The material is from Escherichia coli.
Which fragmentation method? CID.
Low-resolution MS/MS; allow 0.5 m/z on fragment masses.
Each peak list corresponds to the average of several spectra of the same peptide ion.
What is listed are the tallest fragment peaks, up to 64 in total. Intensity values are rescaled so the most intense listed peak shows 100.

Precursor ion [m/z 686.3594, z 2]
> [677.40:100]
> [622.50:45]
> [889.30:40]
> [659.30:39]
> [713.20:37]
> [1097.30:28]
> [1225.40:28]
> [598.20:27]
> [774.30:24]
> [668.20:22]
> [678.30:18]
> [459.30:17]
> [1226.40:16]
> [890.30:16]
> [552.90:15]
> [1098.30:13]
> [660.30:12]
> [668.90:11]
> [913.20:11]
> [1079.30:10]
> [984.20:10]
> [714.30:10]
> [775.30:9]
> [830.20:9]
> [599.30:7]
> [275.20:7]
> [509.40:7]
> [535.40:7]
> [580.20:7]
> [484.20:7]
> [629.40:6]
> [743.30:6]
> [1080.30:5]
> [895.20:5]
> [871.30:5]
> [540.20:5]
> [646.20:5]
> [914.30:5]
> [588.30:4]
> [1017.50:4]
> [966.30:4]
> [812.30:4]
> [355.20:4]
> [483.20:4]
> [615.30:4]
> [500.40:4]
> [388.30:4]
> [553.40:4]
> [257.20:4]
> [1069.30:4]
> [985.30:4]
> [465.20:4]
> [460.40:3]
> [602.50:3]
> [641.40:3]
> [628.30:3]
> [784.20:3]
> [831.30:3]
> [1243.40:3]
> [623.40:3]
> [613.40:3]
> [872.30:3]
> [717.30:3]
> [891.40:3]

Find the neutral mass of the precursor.
Multiplying (m/z − 1.00728) by 2 gives a neutral mass of 1370.704 Da.

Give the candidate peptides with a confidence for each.
E[-18.0106]GVSKDDAEALKK
Probability correct: 99%

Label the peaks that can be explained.
257.20: y2-H2O
275.20: y2
355.20: b4
388.30: y3
459.30: y4
460.40: y4 M+1
465.20: b5-H2O
483.20: b5
552.90: y10++
580.20: b6-H2O
588.30: y5
598.20: b6
599.30: b6 M+1
641.40: y6-H2O
659.30: y6
660.30: y6 M+1
677.40: precursor-H2O++
713.20: b7
714.30: b7 M+1
774.30: y7
775.30: y7 M+1
784.20: b8
871.30: y8-H2O
889.30: y8
890.30: y8 M+1
895.20: b9-H2O
913.20: b9
914.30: b9 M+1
966.30: b10-H2O
984.20: b10
985.30: b10 M+1
1017.50: y9
1079.30: b11-H2O
1097.30: b11
1098.30: b11 M+1
1225.40: b12
1226.40: b12 M+1

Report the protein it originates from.
Large ribosomal subunit protein bL12 (rplL, P0A7K2), residues 97 to 109.

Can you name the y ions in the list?
y2, y3, y4, y5, y6, y7, y8, y9 and y10.

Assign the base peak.
m/z 677.40 represents precursor-H2O++, namely the whole peptide after loss of water.